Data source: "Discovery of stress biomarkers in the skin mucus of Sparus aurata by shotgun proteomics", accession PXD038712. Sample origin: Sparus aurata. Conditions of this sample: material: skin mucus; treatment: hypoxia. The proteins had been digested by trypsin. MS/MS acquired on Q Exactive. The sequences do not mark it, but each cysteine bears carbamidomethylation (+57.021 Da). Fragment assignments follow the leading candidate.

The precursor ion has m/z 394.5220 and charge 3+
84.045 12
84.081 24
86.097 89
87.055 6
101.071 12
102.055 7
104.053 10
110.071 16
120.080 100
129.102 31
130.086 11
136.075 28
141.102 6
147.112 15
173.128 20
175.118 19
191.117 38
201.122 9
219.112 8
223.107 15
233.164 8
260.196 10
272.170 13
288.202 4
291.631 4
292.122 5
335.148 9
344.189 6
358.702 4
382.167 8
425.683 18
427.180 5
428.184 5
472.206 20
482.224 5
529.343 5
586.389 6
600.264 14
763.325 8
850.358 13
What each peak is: {"175.12": "y1 +R", "335.15": "y2 +C", "472.21": "y3 +H", "600.26": "y4 +Q", "763.33": "y5 +Y", "382.17": "y5++", "850.36": "y6 +S", "425.68": "y6++", "482.22": "y7++ +L", "219.11": "b2 +AF", "292.12": "y4-NH3++", "191.12": "a2", "173.13": "int LS-CO", "201.12": "int LS", "84.05": "imm(Q-NH3)", "86.10": "imm(L/I)", "101.07": "imm(Q)", "110.07": "imm(H)", "120.08": "imm(F)", "136.08": "imm(Y)"}
Sequence: AFLSYQHCR (99%)
PTMs: only the fixed ones
Chemical formula: C52H76N16O14S
Calculated monoisotopic mass: 1180.5448 Da
Intensity explained: 70%
Cleavages seen: 7 of 8
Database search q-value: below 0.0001
Precursor neutral mass: 1180.544 Da
Order not fixed by the main ion series: A1-F2